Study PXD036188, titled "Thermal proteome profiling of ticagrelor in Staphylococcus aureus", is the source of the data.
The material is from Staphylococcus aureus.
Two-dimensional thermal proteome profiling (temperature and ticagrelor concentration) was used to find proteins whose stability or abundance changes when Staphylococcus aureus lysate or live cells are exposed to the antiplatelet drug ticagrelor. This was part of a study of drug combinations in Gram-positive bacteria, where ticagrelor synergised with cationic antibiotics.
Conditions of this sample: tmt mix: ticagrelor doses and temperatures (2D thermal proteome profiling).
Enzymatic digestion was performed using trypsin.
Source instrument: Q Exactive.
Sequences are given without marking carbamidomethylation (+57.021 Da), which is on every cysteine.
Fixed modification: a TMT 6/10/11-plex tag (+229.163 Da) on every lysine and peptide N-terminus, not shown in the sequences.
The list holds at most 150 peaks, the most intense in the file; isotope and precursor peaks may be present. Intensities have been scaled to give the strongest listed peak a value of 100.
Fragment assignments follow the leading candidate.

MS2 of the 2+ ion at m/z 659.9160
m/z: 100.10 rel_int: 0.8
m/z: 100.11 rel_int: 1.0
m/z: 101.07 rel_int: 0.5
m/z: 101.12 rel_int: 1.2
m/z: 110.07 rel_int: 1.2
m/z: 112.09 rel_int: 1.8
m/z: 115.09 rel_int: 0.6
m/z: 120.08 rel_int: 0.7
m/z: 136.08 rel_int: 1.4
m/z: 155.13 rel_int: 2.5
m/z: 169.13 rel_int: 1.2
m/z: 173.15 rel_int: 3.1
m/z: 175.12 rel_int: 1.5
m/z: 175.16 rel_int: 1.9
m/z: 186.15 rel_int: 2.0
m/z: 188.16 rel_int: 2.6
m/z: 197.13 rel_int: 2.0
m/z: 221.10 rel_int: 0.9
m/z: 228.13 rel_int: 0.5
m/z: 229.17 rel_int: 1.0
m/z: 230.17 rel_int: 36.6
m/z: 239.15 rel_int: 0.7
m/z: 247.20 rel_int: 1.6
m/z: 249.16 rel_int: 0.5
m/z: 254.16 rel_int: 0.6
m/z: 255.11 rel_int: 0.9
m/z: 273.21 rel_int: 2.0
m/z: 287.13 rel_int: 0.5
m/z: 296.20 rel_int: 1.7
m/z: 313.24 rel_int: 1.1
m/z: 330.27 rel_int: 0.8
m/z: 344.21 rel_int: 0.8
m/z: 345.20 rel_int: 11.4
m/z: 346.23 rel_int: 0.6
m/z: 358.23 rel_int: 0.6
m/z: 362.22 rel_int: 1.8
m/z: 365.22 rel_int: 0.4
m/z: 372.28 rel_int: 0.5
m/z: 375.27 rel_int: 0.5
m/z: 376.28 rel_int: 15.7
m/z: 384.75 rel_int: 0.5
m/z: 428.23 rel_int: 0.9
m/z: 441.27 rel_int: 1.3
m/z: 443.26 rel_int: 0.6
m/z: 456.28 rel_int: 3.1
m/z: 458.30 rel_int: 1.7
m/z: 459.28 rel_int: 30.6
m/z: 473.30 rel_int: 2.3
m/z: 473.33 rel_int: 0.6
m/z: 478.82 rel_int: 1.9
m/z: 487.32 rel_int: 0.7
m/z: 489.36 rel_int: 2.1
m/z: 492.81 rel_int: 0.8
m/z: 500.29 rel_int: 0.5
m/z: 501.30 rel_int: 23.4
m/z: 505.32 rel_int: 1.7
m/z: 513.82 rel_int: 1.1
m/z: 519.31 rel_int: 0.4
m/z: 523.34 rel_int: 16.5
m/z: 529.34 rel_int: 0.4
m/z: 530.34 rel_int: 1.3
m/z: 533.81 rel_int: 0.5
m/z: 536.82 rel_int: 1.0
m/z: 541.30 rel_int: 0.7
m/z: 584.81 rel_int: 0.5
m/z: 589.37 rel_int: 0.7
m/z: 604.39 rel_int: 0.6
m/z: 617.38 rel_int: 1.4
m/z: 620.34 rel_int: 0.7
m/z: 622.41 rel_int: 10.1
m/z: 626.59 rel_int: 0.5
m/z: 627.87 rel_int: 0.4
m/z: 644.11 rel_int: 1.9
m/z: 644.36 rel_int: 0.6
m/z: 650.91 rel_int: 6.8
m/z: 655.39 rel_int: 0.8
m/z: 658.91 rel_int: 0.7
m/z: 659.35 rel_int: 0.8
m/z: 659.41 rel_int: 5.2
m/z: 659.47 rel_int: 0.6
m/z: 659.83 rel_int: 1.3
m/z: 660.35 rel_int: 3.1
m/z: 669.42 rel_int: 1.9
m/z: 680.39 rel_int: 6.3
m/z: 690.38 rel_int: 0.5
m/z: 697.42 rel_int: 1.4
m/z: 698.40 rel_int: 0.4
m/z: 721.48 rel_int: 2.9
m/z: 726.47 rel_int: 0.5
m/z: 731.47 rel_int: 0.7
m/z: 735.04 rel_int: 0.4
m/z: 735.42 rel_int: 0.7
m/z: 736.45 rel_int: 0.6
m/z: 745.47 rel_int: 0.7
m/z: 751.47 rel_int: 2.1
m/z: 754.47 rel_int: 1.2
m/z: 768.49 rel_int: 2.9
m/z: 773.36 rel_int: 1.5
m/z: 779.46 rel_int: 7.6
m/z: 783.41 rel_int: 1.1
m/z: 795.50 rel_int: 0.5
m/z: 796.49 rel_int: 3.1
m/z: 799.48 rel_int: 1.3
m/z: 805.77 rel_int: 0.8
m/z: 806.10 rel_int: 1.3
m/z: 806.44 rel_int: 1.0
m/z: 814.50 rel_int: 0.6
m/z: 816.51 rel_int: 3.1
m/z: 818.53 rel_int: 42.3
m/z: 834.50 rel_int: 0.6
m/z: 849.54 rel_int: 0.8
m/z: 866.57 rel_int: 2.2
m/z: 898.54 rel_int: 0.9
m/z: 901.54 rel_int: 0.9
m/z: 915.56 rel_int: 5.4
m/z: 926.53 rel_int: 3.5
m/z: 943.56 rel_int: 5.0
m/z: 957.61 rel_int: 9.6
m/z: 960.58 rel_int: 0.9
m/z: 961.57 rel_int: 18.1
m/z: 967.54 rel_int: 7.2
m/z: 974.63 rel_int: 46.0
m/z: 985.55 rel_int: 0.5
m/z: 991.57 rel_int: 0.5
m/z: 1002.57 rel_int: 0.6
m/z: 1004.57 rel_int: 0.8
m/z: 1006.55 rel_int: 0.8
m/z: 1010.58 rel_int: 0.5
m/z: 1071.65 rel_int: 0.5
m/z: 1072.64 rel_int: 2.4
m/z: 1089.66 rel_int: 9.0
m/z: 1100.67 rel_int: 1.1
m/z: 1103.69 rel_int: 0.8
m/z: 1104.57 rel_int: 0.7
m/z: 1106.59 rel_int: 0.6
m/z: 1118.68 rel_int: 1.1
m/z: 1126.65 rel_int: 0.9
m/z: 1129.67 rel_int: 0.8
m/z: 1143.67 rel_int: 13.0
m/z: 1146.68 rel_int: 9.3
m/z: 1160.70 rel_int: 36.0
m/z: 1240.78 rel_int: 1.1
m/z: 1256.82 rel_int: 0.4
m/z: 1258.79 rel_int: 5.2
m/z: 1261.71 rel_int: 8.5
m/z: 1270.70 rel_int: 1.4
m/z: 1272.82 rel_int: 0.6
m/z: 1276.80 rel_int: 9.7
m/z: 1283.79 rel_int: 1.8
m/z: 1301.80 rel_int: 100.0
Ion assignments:
ion	m/z
y1+ +K	376.28
y2+ +F	523.34
y3+ +V	622.41
y4+ +V	721.48
y5+ +P	818.53
y6+ +R	974.63
b1+ +D	345.20
b2+ +R	501.30
b4+ +PV	697.42
b5+ +V	796.49
b6+ +F	943.56
y6-NH3+	957.61
b4-NH3+	680.39
b5-NH3+	779.46
b6-NH3+	926.53
a2+	473.30
a4+	669.42
a5+	768.49
a6+	915.56
precursor-H2O++	650.91
internal PVV	296.20
internal PVVF	443.26
immonium R-NH3	112.09
immonium F	120.08
cleaved tag	230.17
Possible peptides:
  DRPVVFK | 99%
Modifications: only the fixed ones | Elemental formula: C56[13C]8H105N13[15N]2O14 | Mass error: -0.0 ppm | Backbone bonds with an ion: 6 of 6 | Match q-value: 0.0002 | From protein: Probable quinol oxidase subunit 2 (qoxA, Q99V36) | Position in protein: 150-156 | Neutral mass: 1317.817 Da